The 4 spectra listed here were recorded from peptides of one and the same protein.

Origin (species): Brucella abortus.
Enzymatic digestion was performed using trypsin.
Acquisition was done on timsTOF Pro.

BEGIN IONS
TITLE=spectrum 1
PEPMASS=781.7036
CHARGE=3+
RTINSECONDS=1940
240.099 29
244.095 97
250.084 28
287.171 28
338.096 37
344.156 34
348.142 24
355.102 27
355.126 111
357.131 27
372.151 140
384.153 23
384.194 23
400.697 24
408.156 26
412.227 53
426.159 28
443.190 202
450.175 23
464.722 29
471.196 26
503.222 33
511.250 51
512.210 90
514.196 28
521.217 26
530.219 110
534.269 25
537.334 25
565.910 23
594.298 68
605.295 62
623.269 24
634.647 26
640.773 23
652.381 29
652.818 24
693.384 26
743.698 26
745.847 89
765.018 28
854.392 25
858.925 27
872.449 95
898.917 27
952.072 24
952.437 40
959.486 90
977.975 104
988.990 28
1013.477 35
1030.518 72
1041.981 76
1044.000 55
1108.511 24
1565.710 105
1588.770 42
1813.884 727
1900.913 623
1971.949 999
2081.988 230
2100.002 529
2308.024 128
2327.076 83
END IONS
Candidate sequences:
#1 DQQASPQVADC(cam)IASGYDYVKK, probability 99%
Peaks accounted for:
537.334 → y4
872.449 → y7
959.486 → y8
1030.518 → y9
1588.770 → y14
858.925 → y15^2
1813.884 → y16
1900.913 → y17
1971.949 → y18
2100.002 → y19
244.095 → b2
372.151 → b3
443.190 → b4
530.219 → b5
854.392 → b8
1013.477 → y9-NH3
898.917 → y16-NH3^2
977.975 → y18-NH3^2
2081.988 → y19-H2O
1041.981 → y19-NH3^2
355.126 → b3-NH3
426.159 → b4-NH3
512.210 → b5-H2O
344.156 → a3
511.250 → internal-PQVAD

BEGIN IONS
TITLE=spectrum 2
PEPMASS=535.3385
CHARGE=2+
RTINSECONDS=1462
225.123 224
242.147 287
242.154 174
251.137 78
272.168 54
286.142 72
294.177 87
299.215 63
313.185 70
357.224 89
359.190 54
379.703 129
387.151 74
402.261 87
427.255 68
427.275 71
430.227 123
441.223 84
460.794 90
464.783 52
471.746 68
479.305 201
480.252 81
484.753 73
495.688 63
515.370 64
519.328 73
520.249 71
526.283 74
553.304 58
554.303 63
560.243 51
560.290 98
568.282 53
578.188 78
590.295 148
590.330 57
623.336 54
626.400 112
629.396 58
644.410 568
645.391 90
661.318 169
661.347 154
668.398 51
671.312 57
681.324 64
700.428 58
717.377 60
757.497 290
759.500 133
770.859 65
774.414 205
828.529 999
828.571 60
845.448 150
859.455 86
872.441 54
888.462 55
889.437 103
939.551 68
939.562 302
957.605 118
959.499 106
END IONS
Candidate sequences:
#1 LQAIEIVRK, probability 99%
Peaks accounted for:
515.370 → y4
644.410 → y5
757.497 → y6
828.529 → y7
242.147 → b2
313.185 → b3
668.398 → b6
626.400 → y5-H2O
939.562 → y8-NH3
225.123 → b2-NH3
427.255 → internal-AIEI

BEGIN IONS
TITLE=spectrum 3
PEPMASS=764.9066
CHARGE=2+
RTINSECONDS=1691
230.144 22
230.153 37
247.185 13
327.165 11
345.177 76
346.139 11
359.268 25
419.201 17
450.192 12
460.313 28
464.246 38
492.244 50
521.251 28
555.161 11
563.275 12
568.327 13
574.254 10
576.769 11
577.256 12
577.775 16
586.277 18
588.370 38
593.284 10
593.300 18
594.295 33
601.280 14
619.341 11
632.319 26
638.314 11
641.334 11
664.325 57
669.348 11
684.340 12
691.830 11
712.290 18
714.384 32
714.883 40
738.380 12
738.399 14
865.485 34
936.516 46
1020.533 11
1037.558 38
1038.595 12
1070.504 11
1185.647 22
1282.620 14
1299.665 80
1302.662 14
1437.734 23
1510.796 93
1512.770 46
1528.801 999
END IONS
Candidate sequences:
#1 TKDFTANYQTLVK, probability 99%
Peaks accounted for:
359.268 → y3
460.313 → y4
588.370 → y5
865.485 → y7
936.516 → y8
1037.558 → y9
1299.665 → y11
714.384 → y12^2
230.153 → b2
345.177 → b3
492.244 → b4
593.300 → b5
664.325 → b6
1020.533 → y9-NH3
1282.620 → y11-NH3
641.334 → y11-H2O^2
327.165 → b3-H2O
576.769 → b10-H2O^2
577.256 → b10-NH3^2
1528.801 → parent
714.883 → y12^2 13C

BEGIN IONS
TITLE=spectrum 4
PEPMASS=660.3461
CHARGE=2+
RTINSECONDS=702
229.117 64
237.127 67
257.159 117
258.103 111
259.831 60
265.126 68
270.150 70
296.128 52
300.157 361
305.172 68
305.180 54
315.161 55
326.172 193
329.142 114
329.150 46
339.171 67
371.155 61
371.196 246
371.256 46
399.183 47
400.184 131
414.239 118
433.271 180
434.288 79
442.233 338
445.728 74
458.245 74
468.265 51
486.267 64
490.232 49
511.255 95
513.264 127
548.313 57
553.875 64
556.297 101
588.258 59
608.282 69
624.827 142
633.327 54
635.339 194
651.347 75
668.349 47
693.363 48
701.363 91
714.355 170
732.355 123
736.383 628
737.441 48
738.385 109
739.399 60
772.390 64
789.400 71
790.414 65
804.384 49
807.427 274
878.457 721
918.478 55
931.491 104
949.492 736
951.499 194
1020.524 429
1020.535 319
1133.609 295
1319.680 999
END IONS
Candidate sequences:
#1 ADIAAAATSDKSAK, probability 99%
Peaks accounted for:
305.180 → y3
433.271 → y4
548.313 → y5
635.339 → y6
736.383 → y7
807.427 → y8
878.457 → y9
949.492 → y10
1020.535 → y11
1133.609 → y12
624.827 → y13^2
300.157 → b3
371.196 → b4
442.233 → b5
513.264 → b6
772.390 → b9
789.400 → y8-H2O
931.491 → y10-H2O
414.239 → a5
651.347 → parent-H2O^2
1319.680 → parent
229.117 → internal-DI

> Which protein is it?
Excinuclease ABC subunit A (BruAb1_0841, Q57DS6).

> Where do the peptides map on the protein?
TKDFTANYQTLVK (29-41), DQQASPQVADCIASGYDYVKK (42-62), ADIAAAATSDKSAK (74-87), LQAIEIVRK (129-137).

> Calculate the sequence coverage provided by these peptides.
42% coverage, from 57 of 137 residues.